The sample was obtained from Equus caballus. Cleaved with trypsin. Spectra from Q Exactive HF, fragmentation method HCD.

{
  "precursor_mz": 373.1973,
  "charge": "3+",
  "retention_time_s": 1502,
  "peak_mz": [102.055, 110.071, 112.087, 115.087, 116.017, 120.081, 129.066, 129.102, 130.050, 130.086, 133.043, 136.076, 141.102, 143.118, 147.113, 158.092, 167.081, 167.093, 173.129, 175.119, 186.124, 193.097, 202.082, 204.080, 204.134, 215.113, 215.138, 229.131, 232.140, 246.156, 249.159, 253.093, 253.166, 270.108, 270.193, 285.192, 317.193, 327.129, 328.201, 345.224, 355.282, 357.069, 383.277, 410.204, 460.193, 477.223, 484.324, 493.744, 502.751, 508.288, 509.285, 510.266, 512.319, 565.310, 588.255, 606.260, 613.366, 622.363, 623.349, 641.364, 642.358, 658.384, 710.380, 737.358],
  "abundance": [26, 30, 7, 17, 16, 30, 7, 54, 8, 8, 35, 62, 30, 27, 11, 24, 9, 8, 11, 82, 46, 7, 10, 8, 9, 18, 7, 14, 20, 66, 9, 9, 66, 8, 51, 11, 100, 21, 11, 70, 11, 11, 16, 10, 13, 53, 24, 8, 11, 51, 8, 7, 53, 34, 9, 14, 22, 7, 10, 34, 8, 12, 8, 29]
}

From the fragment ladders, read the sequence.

For precursor m/z 373.1973 and charge 3+: neutral mass 1116.570 Da.

y ions read from the C-terminal end; the starting point is water plus a proton (19.018):
y1 175.119: +156.101 = R
y2 246.156: +71.037 = A
y3 317.193: +71.037 = A
y4 477.223: +160.030 = C(+57.02)
y5 606.260: +129.037 = E
From the final y ion to the whole peptide (MH+): 511.32 = a stretch that the mass alone does not identify

b ions read from the N-terminal end; the starting point is a proton (1.007):
b2 270.193: +269.186 = maybe L/I + R; order not shown
b3 383.277: +113.084 = L/I
b4 512.319: +129.042 = E
b5 641.364: +129.045 = E

Sequence with mass gaps: (269.186 Da)LEEC(+57.02)AAR. L = Leu or Ile.

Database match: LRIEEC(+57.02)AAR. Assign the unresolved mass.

LR weighs 269.185, for the gap of 269.186.
The peptide's calculated mass is 1116.571 Da.

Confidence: 0.99
Peak labels: y3 317.193; y1 175.119; b2-NH3 253.166; y2 246.156; b4 512.319; y4 477.223; b2 270.193; imm. C(cam) 133.043; b5 641.364; imm. E 102.055; y1-NH3 158.092; a4 484.324; a5 613.366; b3 383.277; y5 606.260; y2-NH3 229.131; y4-NH3 460.193; a3 355.282; y8²⁺ 502.751; b5-H2O 623.349; y5-H2O 588.255; y8-H2O²⁺ 493.744; imm. R-NH3 112.087